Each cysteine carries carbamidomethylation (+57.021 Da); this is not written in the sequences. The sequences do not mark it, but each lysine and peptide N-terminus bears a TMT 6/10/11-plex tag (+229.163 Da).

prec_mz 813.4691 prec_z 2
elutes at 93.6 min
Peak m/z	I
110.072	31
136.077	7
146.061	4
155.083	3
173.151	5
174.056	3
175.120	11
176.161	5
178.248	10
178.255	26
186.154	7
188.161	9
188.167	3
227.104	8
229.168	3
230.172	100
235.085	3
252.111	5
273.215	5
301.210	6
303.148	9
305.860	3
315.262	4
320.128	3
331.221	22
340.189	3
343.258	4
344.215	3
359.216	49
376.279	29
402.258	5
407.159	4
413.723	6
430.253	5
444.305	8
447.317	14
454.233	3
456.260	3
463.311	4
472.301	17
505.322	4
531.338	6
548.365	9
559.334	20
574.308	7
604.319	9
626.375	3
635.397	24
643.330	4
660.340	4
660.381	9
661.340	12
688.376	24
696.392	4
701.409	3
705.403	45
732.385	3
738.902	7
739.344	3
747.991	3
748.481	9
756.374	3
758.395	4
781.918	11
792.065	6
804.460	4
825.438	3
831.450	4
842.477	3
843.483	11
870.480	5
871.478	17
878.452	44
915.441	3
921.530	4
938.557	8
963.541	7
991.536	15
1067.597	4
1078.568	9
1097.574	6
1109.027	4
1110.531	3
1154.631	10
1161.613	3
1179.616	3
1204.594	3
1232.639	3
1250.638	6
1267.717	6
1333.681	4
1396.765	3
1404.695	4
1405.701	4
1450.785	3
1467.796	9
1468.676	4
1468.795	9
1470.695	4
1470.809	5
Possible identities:
1. ELSEW[+3.9949]ISTAK - 90%
Modifications: oxidation to kynurenine on W5
Chemical formula: C67[13C]8H122N14[15N]2O23
Theoretical neutral mass: 1624.9078 Da
Mass error: +9.8 ppm
Matched intensity: 50%
Cleavages seen: 9 of 9
Protein: ABC transporter related (Dhaf_4465, B8FVR6)
Position in protein: 633-642
Species: Desulfitobacterium hafniense
Peak annotations: 230.172 whole tag, 359.216 b1, 878.452 b5, 376.279 y1, 635.397 y4, 688.376 b4, 331.221 a1, 559.334 b3, 472.301 b2, 991.536 b6, 447.317 y2, 1154.631 y8, 548.365 y3, 748.481 y5, 660.381 a4, 1078.568 b7, 938.557 y6, 444.305 a2, 963.541 a6, 531.338 a3, 1267.717 y9, 804.460 precursor-H2O 2+, 1067.597 y7, 921.530 y6-NH3, 407.159 int SEW[+3.9949], 1232.639 b9-H2O, 1179.616 b8, 1161.613 b8-H2O

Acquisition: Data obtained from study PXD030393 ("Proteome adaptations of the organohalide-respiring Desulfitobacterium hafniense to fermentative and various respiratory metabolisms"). The origin of the sample is Desulfitobacterium hafniense DCB-2. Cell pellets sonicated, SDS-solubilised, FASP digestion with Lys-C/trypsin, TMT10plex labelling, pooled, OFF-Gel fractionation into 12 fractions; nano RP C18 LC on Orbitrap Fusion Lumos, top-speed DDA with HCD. Sample details: strain: DCB-2; material: cells; extract: OFF-Gel peptide fraction; fraction: 02. Enzyme: trypsin. Instrument: Orbitrap Fusion Lumos; fragmentation: HCD.